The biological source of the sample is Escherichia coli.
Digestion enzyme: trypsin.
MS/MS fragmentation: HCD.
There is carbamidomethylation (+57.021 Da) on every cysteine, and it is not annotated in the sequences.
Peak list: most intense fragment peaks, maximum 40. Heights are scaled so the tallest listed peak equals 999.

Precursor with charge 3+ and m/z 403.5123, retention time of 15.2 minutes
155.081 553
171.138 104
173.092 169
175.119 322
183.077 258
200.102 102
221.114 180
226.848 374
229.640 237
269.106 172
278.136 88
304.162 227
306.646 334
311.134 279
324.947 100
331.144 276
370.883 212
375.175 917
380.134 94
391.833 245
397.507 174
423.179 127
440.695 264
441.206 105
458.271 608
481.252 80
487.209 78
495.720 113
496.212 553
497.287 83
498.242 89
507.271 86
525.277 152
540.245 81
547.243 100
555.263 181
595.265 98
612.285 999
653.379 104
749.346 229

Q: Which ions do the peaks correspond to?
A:
y1+ 175.119
y2+ 304.162
y3++ 221.114
y4+ 498.242
y5+ 555.263
y5++ 278.136
y6+ 612.285
y6++ 306.646
y7+ 749.346
y7++ 375.175
y8++ 440.695
y10++ 540.245
y9-H2O++ 495.720
y9-NH3++ 496.212
b2-H2O+ 183.077
b3-H2O+ 311.134
a2+ 173.092
precursor-H2O+++ 397.507
int. AQ 200.102
int. MH 269.106
int. AQM 331.144

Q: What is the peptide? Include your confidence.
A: EAQMHGGGHER (confident)

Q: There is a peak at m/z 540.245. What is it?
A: The peak at m/z 540.245 is the ion y10++, which here means the last 10 residues (AQMHGGGHER), charge 2+.